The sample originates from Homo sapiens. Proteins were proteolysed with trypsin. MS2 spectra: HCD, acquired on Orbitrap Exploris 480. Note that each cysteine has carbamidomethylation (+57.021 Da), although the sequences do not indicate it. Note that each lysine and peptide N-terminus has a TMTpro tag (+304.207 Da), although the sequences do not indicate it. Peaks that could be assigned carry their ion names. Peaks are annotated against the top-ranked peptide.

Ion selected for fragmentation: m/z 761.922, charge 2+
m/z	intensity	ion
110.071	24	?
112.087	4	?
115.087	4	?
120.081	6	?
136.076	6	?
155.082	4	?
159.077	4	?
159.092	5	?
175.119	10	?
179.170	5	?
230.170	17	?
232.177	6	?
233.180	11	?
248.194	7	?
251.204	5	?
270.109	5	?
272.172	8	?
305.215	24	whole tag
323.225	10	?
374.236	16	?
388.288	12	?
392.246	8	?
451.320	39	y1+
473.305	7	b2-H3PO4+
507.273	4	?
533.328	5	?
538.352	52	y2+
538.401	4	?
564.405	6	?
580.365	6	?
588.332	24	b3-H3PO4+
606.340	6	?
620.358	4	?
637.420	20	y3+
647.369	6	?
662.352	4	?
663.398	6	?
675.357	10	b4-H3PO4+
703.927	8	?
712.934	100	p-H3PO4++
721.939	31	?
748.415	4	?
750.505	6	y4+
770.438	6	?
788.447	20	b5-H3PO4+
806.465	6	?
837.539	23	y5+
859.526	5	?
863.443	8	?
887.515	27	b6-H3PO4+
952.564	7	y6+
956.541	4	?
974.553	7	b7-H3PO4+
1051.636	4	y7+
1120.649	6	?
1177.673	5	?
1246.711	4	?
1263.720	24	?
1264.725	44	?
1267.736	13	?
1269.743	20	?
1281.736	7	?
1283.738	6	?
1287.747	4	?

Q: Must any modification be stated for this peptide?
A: Yes. To report: phosphorylation on S1.

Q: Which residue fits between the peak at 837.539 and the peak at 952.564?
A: A residue mass of 115.027, that of aspartate (D), matches the observed gap of 115.025.

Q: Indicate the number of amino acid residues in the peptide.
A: The peptide is 8 residues long.

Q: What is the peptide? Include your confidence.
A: S(ph)VDSLVSK [99%]

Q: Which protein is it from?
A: Ras-associated and pleckstrin homology domains-containing protein 1 (RAPH1, Q70E73), residues 996 to 1003.

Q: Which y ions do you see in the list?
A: y1, y2, y3, y4, y5, y6 and y7.

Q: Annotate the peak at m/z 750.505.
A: m/z 750.505 corresponds to y4+, i.e. the last 4 residues (LVSK), charge 1+.